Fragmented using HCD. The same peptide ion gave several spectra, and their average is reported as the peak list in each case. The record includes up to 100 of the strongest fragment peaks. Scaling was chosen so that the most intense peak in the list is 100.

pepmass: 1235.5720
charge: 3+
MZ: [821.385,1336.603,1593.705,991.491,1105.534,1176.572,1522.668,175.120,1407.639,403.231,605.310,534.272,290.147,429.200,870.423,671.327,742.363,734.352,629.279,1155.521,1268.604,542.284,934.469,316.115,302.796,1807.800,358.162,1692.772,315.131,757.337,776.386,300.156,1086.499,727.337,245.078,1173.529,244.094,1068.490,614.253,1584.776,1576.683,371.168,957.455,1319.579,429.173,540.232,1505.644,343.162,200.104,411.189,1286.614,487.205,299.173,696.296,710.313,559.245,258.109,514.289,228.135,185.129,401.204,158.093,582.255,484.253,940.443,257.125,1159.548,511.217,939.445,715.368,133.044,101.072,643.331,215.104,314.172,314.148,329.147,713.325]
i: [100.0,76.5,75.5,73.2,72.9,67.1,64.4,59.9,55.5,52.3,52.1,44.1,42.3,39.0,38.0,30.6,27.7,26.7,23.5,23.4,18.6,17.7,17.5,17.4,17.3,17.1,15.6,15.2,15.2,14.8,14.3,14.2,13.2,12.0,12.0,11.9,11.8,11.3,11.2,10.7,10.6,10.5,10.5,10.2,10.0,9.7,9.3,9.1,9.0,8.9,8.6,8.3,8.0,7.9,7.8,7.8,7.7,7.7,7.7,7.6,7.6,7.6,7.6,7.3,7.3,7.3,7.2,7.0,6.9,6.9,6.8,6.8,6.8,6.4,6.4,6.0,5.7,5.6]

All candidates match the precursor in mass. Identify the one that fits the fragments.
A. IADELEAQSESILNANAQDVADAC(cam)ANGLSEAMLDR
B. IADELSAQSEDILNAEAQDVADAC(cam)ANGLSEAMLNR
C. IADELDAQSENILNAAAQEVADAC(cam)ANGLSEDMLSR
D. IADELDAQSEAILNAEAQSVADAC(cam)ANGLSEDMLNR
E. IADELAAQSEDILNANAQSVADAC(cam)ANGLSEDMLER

A. b and y ions matched: 29 for A, 6 for B, 5 for C, 5 for D and 6 for E.

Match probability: 99%
Peak labels: y7 (821.385), y12 (1336.603), y15 (1593.705), y9 (991.491), y10 (1105.534), y11 (1176.572), y14 (1522.668), y1 (175.120), y13 (1407.639), y3 (403.231), y5 (605.310), y4 (534.272), y2 (290.147), b4 (429.200), b8 (870.423), b6 (671.327), b7 (742.363), y6 (734.352), b11-H2O (1155.521), b12-H2O (1268.604), b5 (542.284), y8 (934.469), internal ADE (316.115), y17 (1807.800), internal DEL (358.162), y16 (1692.772), internal AQD (315.131), b3 (300.156), b10 (1086.499), internal DE (245.078), b11 (1173.529), internal QD (244.094), b10-H2O (1068.490), b15 (1584.776), y15-NH3 (1576.683), internal NANA (371.168), b9 (957.455), y12-NH3 (1319.579), internal NAQD (429.173), y14-NH3 (1505.644), internal QDV (343.162), internal AQ (200.104), b12 (1286.614), internal DELE (487.205), internal LNA (299.173), internal ADA (258.109), a5 (514.289), internal LN (228.135), b2 (185.129), a4 (401.204), y1-NH3 (158.093), b9-H2O M+1 (940.443), internal ANA (257.125), y11-NH3 (1159.548), b9-H2O (939.445), imm. C(cam) (133.044), imm. Q (101.072), a6 (643.331), internal DV (215.104), internal LEA (314.172), internal NAQ (314.148), internal EAQ (329.147)